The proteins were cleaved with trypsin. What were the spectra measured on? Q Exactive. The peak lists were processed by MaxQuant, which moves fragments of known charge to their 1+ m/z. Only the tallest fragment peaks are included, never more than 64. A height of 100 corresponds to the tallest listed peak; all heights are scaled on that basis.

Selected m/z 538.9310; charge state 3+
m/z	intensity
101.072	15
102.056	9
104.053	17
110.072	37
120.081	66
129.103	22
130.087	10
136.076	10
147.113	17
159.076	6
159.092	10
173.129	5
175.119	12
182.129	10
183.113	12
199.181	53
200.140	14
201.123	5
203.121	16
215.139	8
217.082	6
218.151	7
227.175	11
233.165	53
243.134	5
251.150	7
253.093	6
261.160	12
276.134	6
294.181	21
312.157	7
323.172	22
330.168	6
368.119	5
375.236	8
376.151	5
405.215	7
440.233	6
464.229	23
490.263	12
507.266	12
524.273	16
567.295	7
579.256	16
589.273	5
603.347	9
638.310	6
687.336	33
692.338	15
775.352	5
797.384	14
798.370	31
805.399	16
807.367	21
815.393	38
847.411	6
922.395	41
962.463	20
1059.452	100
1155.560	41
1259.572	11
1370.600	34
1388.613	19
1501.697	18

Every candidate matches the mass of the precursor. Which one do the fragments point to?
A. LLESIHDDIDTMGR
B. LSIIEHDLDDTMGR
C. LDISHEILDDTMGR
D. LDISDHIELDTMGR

A, which is LLESIHDDIDTMGR.

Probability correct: 99%
Labelled peaks: y9 = 1059.452, a2 = 199.181, y8 = 922.395, imm. H = 110.072, y12-H2O = 1370.600, y4 = 464.229, y7 = 807.367, y12 = 1388.613, y13 = 1501.697, imm. M = 104.053, y5 = 579.256, y6 = 692.338, y1 = 175.119, y11 = 1259.572, b2 = 227.175, imm. E = 102.056, int(LES-H2O) = 312.157, int(LES) = 330.168, int(HDD) = 368.119